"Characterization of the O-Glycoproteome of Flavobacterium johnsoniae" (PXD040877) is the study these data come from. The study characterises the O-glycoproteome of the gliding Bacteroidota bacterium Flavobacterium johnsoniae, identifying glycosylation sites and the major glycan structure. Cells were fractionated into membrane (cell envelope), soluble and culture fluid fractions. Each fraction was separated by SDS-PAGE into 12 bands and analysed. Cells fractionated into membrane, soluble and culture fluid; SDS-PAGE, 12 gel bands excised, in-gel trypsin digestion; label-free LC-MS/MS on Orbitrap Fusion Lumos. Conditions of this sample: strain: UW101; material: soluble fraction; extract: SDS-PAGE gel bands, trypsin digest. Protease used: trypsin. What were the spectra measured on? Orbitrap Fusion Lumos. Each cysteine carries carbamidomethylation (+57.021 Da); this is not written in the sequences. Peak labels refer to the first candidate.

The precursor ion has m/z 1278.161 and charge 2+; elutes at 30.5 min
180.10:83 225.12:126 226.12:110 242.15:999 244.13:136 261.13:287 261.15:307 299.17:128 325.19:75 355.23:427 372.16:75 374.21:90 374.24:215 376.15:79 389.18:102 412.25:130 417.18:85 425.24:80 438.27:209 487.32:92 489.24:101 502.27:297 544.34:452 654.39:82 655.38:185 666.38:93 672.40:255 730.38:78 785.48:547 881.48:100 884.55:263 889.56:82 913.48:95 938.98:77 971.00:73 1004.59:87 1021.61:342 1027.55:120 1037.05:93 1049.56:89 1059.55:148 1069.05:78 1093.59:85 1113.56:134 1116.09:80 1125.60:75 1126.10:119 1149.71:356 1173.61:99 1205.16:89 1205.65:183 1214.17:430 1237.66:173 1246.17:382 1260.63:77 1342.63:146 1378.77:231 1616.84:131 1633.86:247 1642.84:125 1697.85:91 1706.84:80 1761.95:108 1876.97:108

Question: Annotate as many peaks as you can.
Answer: 261.15 y2 +NK | 374.24 y3 +I | 487.32 y4 +L | 544.34 y5 +G | 672.40 y6 +Q | 785.48 y7 +L | 884.55 y8 +V | 1021.61 y9 +H | 1149.71 y10 +K | 1378.77 y12 +ND | 1697.85 y15 +GM[+15.9949]D | 913.48 y16^2+ +K | 971.00 y17^2+ +D | 242.15 b2 +IQ | 355.23 b3 +I | 502.27 b4 +M[+15.9949] | 730.38 b6 +ID | 244.13 y2-17 | 655.38 y6-17 | 1004.59 y9-17 | 1633.86 y15-64 | 1761.95 y16-64 | 881.48 y16-64^2+ | 1876.97 y17-64 | 225.12 b2-17 | 438.27 b4-64 | 666.38 b6-64 | 1113.56 b10-64 | 1342.63 b12-64 | 1706.84 b15-64 | 1246.17 p-64^2+ | 261.13 IM[+15.9949] internal | 299.17 LQG internal | 374.21 IM[+15.9949]I internal | 376.15 M[+15.9949]ID internal | 389.18 QIM[+15.9949] internal | 412.25 LQGL internal | 489.24 IM[+15.9949]ID internal

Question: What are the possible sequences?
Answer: IQIM[+15.9949]IDKGM[+15.9949]DNDKHVLQGLINK
Probability correct: 0.99
Could also be: n/a

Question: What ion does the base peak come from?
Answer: The identity of the m/z 242.15 peak is b2: the first 2 residues (IQ), charge 1+.

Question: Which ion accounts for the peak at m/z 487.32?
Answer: m/z 487.32 corresponds to y4, i.e. the last 4 residues (LINK), charge 1+.

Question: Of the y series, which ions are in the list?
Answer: y2, y3, y4, y5, y6, y7, y8, y9, y10, y12, y15, y16 and y17.